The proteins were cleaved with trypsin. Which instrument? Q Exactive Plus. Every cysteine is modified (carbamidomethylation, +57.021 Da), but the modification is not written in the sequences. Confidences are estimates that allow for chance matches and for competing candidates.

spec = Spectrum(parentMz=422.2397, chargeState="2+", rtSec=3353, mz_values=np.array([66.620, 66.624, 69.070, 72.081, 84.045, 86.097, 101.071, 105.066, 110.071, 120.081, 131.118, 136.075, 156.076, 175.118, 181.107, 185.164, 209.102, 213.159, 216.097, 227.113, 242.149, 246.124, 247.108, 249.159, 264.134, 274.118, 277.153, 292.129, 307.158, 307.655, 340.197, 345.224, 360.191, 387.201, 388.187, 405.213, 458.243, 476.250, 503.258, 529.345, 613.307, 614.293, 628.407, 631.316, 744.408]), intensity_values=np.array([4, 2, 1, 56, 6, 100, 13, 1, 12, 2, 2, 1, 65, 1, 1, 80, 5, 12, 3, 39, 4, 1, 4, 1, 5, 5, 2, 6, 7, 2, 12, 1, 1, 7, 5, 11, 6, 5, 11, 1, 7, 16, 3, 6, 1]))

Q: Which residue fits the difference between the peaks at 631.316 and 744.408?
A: The match is leucine or isoleucine (L/I): gap 113.092, residue mass 113.084.

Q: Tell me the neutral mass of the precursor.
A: Neutral mass: 842.465 Da; formula: (m/z − 1.00728) × 2.

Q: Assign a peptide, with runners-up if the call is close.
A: VIQYLAH, 99%

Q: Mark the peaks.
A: 86.097 L/I immonium | 185.164 a2 | 156.076 y1 | 72.081 V immonium | 227.113 y2 | 614.293 y5-NH3 | 101.071 Q immonium | 110.071 H immonium | 340.197 y3 | 213.159 b2 | 503.258 y4 | 405.213 IQY internal | 631.316 y5 | 84.045 Q-NH3 immonium | 292.129 QY internal | 264.134 QY-CO internal | 476.250 QYLA internal | 209.102 y2-H2O | 242.149 IQ internal | 277.153 YL internal | 136.075 Y immonium | 249.159 YL-CO internal | 744.408 y6

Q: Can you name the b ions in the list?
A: b2.